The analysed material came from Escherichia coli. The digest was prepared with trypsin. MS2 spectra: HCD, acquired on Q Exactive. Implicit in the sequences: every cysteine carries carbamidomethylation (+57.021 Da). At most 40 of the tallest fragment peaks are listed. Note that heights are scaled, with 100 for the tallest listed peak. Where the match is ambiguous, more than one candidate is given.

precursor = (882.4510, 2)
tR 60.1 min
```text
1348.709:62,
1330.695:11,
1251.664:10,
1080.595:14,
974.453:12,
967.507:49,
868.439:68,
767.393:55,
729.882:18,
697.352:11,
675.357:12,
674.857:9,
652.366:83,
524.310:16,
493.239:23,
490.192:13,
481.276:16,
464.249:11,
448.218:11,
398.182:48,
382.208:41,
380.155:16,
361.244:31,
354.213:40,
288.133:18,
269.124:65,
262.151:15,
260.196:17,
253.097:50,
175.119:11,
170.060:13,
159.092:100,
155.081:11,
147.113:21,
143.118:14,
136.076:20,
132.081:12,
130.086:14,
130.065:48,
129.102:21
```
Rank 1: WTQPGNIVTN[+0.9840]GAYTLK
Certainty: 99%
Mods: deamidation on N10
Error: -0.9 ppm
Explained intensity: 73%
Bond coverage: 12 of 15
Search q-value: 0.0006
From protein: Periplasmic oligopeptide-binding protein OppA (oppA, P23843)
Location: 205-220
Taxon: Escherichia coli
Measured neutral mass: 1762.887 Da
Marked peaks: 129.102: y1-H2O; 130.086: y1-NH3; 136.076: imm Y; 147.113: y1; 155.081: int. PG; 159.092: imm W; 260.196: y2; 269.124: int. PGN; 288.133: b2; 361.244: y3; 382.208: int. PGNI; 398.182: b3-H2O; 481.276: int. PGNIV; 524.310: y4; 652.366: y6; 674.857: y13²⁺; 675.357: y13²⁺ iso1; 729.882: y14-H2O²⁺; 767.393: y7; 868.439: y8; 967.507: y9; 1080.595: y10; 1251.664: y12; 1330.695: y13-H2O; 1348.709: y13